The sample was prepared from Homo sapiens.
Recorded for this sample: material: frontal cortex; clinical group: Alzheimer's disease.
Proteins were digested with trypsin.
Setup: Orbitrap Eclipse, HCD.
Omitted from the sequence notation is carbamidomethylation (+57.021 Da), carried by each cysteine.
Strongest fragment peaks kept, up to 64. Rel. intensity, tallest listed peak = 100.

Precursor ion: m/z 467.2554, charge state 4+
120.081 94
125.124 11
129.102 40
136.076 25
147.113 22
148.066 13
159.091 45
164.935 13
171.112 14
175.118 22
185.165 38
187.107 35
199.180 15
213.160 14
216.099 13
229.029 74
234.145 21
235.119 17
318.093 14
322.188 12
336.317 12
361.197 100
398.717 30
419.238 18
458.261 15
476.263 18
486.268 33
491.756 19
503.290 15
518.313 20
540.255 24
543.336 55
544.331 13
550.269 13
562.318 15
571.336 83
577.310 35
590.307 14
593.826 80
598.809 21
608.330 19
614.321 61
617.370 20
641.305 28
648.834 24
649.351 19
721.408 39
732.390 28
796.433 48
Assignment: RFGPLVVDWPHKAESK
Estimated probability: 99%
Modifications: none; Molecular formula: C87H132N24O22; Theoretical neutral mass: 1864.9948 Da; Precursor error: -1.2 ppm; Bonds covered: 8 of 15; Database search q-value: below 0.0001; Residues whose order the peaks leave open: R1-G3, P4-L5, V7-D8, P10-H11, K12-E14
Annotated peaks:
ion	m/z
y1 +K	147.113
y2 +S	234.145
y5 +KAE	562.318
y7 +PH	796.433
y7^2+	398.717
y8^2+ +W	491.756
y10^2+ +VD	598.809
b3 +RFG	361.197
b5 +PL	571.336
y1-18	129.102
a5	543.336
Imm-F	120.081
Imm-W	159.091